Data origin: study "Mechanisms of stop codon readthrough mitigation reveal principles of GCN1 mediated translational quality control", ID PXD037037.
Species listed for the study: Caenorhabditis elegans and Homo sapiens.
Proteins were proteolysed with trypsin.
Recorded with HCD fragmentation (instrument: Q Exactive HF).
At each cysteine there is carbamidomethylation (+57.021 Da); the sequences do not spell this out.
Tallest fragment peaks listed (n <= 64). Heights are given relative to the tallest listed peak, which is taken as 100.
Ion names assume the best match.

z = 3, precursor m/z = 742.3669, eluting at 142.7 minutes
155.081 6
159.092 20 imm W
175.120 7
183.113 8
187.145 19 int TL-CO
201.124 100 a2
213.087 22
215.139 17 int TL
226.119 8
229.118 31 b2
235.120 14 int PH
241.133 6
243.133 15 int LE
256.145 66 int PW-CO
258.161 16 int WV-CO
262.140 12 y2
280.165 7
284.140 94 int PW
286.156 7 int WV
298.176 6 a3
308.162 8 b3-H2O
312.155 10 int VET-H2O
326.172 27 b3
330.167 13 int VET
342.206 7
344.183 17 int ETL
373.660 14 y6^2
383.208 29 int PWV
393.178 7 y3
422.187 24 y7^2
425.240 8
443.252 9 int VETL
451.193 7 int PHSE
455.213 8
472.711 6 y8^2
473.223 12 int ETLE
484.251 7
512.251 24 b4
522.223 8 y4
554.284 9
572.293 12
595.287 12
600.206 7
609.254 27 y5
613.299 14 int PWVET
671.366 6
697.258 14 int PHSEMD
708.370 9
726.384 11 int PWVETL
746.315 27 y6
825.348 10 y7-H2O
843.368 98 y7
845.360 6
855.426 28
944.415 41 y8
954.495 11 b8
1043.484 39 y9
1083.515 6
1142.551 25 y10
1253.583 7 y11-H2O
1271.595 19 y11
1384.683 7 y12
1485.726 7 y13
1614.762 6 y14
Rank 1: DLPWVETLEVVTPHSEMDK
Match confidence: secure
Modifications: none
Elemental formula: C99H153N23O33S
Bonds covered: 16 of 18